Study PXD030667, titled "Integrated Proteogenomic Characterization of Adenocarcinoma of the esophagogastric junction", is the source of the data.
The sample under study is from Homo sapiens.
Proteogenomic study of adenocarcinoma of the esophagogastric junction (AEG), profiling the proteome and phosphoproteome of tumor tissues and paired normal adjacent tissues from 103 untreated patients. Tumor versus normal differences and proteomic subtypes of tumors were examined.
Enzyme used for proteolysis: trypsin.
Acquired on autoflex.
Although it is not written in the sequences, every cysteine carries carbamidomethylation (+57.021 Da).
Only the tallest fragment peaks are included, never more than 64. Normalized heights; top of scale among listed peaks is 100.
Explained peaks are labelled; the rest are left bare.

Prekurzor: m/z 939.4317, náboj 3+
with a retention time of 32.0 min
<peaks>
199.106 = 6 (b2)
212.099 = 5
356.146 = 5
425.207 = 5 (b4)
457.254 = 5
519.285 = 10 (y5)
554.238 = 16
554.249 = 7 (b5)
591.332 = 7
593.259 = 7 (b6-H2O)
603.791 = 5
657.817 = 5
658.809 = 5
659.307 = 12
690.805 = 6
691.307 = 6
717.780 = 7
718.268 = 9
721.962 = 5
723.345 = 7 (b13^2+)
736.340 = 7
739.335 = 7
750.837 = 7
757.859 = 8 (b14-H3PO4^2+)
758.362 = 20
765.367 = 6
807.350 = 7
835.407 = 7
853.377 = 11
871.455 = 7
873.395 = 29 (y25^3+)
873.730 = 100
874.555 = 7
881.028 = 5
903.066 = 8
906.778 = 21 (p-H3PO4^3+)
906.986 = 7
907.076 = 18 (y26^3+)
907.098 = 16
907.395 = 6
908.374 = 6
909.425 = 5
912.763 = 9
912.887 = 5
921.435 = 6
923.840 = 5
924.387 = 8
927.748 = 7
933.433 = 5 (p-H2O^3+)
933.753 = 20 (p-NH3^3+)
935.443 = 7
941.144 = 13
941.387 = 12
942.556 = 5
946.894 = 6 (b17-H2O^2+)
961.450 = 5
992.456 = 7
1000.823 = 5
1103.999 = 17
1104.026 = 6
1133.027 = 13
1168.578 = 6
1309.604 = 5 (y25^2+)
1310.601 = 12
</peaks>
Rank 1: PTPEEGPPELNRQS(+79.97)PNSSSAAASVASR
Estimated confidence: possible, 40%
Other contenders: other (possible, 60%)
Neutral mass: 2815.273 Da